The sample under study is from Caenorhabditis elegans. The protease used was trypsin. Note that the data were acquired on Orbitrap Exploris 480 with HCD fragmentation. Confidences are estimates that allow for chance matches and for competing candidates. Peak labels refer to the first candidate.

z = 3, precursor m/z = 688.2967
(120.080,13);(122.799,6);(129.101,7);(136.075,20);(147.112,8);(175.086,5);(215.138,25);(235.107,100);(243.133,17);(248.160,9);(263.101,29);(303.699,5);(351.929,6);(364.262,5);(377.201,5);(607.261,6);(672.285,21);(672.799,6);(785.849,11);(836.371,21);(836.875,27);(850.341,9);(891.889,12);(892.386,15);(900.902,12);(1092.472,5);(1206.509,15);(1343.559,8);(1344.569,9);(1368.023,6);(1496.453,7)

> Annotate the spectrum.
120.080	imm(F)
129.101	y1-H2O+
147.112	y1+
215.138	int IE-CO
235.107	a2+
243.133	int IE
248.160	y2+
263.101	b2+
377.201	y3+
607.261	y5+
672.285	y11++
785.849	y14++
836.371	y15++
836.875	y15++ M+1
850.341	y7+
891.889	y16-H2O++
892.386	y16-NH3++
900.902	y16++
1092.472	y9+
1206.509	y10+
1343.559	y11+
1344.569	y11+ M+1

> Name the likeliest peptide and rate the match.
DFETGAVHNIENEDDETK
Match confidence: 0.99

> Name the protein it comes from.
LIM zinc-binding domain-containing protein (tag-273, A0A061AD47), residues 80 to 97.

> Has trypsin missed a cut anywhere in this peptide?
No, none.